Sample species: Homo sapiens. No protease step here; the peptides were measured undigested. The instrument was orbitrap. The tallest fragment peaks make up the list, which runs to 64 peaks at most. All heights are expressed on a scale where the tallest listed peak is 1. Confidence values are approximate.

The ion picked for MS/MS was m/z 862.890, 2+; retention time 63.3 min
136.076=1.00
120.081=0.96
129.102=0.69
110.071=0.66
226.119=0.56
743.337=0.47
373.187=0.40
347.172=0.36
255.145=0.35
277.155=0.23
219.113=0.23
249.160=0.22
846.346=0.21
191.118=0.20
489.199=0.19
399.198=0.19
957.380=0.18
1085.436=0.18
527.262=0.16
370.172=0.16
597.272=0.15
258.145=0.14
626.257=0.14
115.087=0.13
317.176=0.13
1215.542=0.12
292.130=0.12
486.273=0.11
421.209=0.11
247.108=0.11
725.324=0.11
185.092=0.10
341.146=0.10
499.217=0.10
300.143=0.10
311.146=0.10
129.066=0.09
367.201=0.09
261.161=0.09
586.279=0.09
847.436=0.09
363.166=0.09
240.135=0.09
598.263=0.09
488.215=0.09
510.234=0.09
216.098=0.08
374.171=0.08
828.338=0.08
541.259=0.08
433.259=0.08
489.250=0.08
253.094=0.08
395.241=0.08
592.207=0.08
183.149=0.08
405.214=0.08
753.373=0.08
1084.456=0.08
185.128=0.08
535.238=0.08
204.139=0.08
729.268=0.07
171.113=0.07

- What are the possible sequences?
  FAQYLQQCPFEDHV, 99%

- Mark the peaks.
  110.071 is imm(H), 120.081 is imm(F), 136.076 is imm(Y), 191.118 is a2, 219.113 is b2, 249.160 is int. YL-CO, 253.094 is int. DH, 255.145 is y2, 277.155 is int. YL, 292.130 is int. QY, 347.172 is b3, 363.166 is int. AQY, 370.172 is y3, 374.171 is int. PFE, 405.214 is int. QYL, 489.199 is int. PFED, 499.217 is y4, 510.234 is b4, 626.257 is int. PFEDH, 725.324 is y6-H2O, 743.337 is y6, 828.338 is y7-H2O, 846.346 is y7, 957.380 is y8-NH3, 1084.456 is y9-H2O, 1085.436 is y9-NH3, 1215.542 is y10

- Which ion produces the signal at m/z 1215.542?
  m/z 1215.542 is y10: the last 10 residues (LQQCPFEDHV), charge 1+.